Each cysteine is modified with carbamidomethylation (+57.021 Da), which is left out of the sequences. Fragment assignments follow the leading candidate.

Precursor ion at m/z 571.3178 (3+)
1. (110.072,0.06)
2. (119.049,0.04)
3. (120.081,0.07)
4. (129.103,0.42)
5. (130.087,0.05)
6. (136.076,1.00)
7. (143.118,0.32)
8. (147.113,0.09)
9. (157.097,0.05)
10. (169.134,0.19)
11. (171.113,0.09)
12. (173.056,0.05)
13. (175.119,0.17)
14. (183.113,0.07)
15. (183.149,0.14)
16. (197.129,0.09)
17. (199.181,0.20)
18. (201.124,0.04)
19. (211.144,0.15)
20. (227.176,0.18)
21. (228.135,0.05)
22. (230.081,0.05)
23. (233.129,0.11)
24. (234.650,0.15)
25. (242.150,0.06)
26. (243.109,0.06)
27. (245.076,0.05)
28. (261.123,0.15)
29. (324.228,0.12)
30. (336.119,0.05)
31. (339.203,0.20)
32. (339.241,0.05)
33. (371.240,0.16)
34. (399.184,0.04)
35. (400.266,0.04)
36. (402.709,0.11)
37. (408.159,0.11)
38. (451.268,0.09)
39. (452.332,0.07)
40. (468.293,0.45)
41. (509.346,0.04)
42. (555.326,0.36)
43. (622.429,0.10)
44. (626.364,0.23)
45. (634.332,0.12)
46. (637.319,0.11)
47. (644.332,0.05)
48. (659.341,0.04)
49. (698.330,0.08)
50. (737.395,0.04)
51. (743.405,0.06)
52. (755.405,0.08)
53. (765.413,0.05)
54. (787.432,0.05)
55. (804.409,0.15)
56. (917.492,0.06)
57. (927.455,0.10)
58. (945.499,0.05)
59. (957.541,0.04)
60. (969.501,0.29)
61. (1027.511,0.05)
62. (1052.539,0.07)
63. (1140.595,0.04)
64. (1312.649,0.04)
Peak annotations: 175.119: y1, 371.240: y3, 468.293: y4, 234.650: y4++, 555.326: y5, 626.364: y6, 755.405: y7, 927.455: y9, 171.113: b2, 509.346: b5, 622.429: b6, 957.541: b9, 451.268: y4-NH3, 737.395: y7-H2O, 1140.595: b11-NH3, 143.118: a2, 169.134: PV-CO internal, 173.056: GD internal, 183.149: PI-CO internal, 197.129: PV internal, 199.181: IL-CO internal, 211.144: PI internal, 227.176: IL internal, 245.076: DE internal, 324.228: PIL internal, 336.119: YGD internal, 339.241: KPI internal, 659.341: PILYGD internal, 136.076: immonium Y
Plausible peptides:
1. AVKPILYGDEASPPVR - very strong, 99%
PTMs: none | Molecular formula: C78H126N20O23 | Precursor mass error: +0.6 ppm | Matched intensity: 60% | Order not shown by the fragments: A1-V2, K3-I5, G8-D9, P14-V15

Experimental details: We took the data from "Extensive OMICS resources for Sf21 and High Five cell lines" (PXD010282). The study's record names Spodoptera frugiperda and Trichoplusia ni. Recorded for this sample: strain: Sf21; material: cells; extract: tryptic peptides, high pH reversed-phase prefractionated; method: MaxQuant Andromeda peak list, HCD FTMS. Digestion was done with trypsin. Fragment peaks have been charge-reduced to 1+ wherever their charge could be determined.